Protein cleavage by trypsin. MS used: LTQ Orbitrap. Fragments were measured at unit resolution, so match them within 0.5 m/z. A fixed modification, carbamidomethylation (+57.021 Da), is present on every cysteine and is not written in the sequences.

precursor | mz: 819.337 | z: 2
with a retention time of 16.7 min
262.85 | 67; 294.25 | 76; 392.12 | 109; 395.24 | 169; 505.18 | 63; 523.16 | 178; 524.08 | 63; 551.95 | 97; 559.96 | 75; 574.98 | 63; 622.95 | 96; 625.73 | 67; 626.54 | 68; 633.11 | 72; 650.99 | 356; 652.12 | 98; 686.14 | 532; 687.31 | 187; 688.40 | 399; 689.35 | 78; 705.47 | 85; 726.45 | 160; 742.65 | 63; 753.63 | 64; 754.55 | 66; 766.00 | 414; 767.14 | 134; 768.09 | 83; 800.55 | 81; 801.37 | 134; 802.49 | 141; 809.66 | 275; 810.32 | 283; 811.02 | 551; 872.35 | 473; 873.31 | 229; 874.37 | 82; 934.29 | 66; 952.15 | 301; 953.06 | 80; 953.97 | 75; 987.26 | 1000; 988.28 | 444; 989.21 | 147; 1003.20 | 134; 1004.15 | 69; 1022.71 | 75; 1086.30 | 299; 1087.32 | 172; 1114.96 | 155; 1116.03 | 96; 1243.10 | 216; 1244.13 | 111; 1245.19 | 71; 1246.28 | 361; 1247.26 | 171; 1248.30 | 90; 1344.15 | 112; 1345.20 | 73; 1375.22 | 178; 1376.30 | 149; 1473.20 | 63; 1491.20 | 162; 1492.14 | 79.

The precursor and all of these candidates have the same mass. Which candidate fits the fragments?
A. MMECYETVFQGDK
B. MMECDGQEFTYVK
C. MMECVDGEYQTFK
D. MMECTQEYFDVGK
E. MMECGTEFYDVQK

C, peptide MMECVDGEYQTFK. Per candidate, the matched b and y ions number 10 for A, 9 for B, 21 for C, 9 for D and 10 for E.

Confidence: very strong
Peak identities: 262.85 b2, 392.12 b3, 395.24 y3, 505.18 y4-H2O, 523.16 y4, 551.95 b4, 622.95 a5, 633.11 b5-H2O, 650.99 b5, 652.12 b5 isotope, 686.14 y5, 687.31 y5 isotope, 688.40 y11^2+, 753.63 y12^2+, 766.00 b6, 767.14 b6 isotope, 810.32 prec-H2O^2+, 811.02 prec-NH3^2+, 872.35 y7, 873.31 y7 isotope, 934.29 b8-H2O, 952.15 b8, 953.06 b8 isotope, 987.26 y8, 988.28 y8 isotope, 1086.30 y9, 1087.32 y9 isotope, 1114.96 b9, 1116.03 b9 isotope, 1243.10 b10, 1244.13 b10 isotope, 1246.28 y10, 1247.26 y10 isotope, 1344.15 b11, 1345.20 b11 isotope, 1375.22 y11, 1376.30 y11 isotope, 1473.20 b12-H2O, 1491.20 b12, 1492.14 b12 isotope